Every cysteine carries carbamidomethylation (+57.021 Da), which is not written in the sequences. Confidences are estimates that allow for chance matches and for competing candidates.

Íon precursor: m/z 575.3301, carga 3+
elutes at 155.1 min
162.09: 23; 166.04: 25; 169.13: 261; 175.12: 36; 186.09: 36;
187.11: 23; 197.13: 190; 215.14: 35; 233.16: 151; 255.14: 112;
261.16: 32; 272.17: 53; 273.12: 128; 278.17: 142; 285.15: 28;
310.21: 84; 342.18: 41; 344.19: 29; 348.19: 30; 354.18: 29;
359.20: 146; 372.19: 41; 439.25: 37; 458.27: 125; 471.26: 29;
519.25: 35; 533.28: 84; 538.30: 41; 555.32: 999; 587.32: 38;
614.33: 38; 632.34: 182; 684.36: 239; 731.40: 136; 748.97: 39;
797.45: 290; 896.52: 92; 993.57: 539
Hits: {"LFSGQVVPVIEPVSPR": "99%"}
Chemical formula: C80H130N20O22 | Calculated monoisotopic mass: 1722.9669 Da | Explained intensity: 92% | Backbone bonds with an ion: 12 of 15 | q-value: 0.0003 | Precursor neutral mass: 1722.968 Da
Annotation:
int(VP-CO) 169.13
y1 175.12
int(GQ) 186.09
int(VS) 187.11
int(VP) 197.13
a2 233.16
y2-NH3 255.14
b2 261.16
y2 272.17
int(SGQ) 273.12
y5++ 278.17
int(GQV) 285.15
int(PVI) 310.21
y3-NH3 342.18
b3 348.19
y3 359.20
int(SGQV) 372.19
int(PVIE) 439.25
y4 458.27
y5-NH3 538.30
y5 555.32
b6-H2O 614.33
b6 632.34
y6 684.36
b7 731.40
y7 797.45
y8 896.52
y9 993.57

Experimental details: Sample conditions: organism: Trichodesmium; material: colonies of mixed morphology; setting: open ocean surface, subtropical Atlantic; extract: SDS protein extract, tryptic digest. Protease: trypsin. Mass spectrometer: Q Exactive HF.